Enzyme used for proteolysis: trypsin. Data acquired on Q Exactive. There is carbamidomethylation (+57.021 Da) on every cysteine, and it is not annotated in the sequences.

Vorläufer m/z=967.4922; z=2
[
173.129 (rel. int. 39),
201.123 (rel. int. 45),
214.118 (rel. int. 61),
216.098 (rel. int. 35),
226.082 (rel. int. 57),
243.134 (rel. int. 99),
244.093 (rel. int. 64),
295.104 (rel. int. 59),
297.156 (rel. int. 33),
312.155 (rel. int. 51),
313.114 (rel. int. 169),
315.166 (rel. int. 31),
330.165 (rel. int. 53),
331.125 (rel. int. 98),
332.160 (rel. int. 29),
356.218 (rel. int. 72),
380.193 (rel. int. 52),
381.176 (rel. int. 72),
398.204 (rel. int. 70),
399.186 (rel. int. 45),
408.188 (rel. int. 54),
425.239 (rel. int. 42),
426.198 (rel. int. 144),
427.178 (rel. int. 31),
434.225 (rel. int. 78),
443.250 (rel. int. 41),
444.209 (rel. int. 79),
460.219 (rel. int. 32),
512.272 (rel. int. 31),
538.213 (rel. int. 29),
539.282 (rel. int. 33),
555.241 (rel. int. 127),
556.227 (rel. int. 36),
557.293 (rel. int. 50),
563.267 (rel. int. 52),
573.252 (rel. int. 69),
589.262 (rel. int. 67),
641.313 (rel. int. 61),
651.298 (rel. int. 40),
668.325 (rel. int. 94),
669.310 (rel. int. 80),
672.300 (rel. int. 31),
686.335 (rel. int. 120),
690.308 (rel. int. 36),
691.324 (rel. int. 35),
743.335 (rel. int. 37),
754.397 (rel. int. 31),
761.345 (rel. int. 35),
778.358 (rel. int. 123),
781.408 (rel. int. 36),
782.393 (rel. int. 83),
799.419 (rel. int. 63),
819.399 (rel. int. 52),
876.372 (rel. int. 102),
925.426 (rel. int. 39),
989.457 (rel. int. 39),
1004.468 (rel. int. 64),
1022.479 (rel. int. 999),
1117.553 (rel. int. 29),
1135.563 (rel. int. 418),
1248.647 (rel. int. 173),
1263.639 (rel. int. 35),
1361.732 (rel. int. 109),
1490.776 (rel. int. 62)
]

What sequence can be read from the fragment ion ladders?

The precursor ion (m/z 967.4922, charge 2+) has a neutral mass of 1932.970 Da.

Reading from the C-terminal end, the y series starts at water plus a proton (19.018):
y? 434.225: +415.207 = an unread stretch
y? 563.267: +129.042 = E
y? 691.324: +128.057 = Q
y? 778.358: +87.034 = S
y? 925.426: +147.068 = F
y? 1022.479: +97.053 = P
y? 1135.563: +113.084 = L/I
y? 1248.647: +113.084 = L/I
y? 1361.732: +113.085 = L/I
y? 1490.776: +129.044 = E
Gap between the last y ion and the whole peptide (MH+): 443.20 = an unread stretch

b ladder (N-terminus first), start = proton (1.007):
b2 244.093: +243.086 = a mass that would fit D + Q, or E + N, or G + W
b3 331.125: +87.032 = S
b4 444.209: +113.084 = L/I
b5 573.252: +129.043 = E
b6 686.335: +113.083 = L/I
b7 799.419: +113.084 = L/I

Result: [243.086 Da]SLELLLPFSQE[415.207 Da], incomplete where a mass is shown. Mass does not tell L from I, so L stands for either.

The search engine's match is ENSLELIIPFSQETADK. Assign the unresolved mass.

EN weighs 243.086, for the gap of 243.086.
TADK weighs 415.207, for the gap of 415.207.
Its calculated mass is 1932.968 Da, and the precursor gives 1932.970.

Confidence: secure
Explained peaks: 173.129 internal SL-28, 201.123 internal SL, 216.098 a2, 226.082 b2-18, 243.134 internal LE, 244.093 b2, 312.155 internal SLE-18, 313.114 b3-18, 315.166 y3-18, 330.165 internal SLE, 331.125 b3, 332.160 internal PFS, 356.218 internal LEL, 426.198 b4-18, 427.178 b4-17, 434.225 y4, 443.250 internal SLEL, 444.209 b4, 460.219 internal PFSQ, 555.241 b5-18, 556.227 b5-17, 563.267 y5, 573.252 b5, 589.262 internal PFSQE, 668.325 b6-18, 669.310 b6-17, 686.335 b6, 690.308 internal PFSQET, 691.324 y6, 778.358 y7, 781.408 b7-18, 782.393 b7-17, 799.419 b7, 925.426 y8, 1004.468 y9-18, 1022.479 y9, 1117.553 y10-18, 1135.563 y10, 1248.647 y11, 1361.732 y12, 1490.776 y13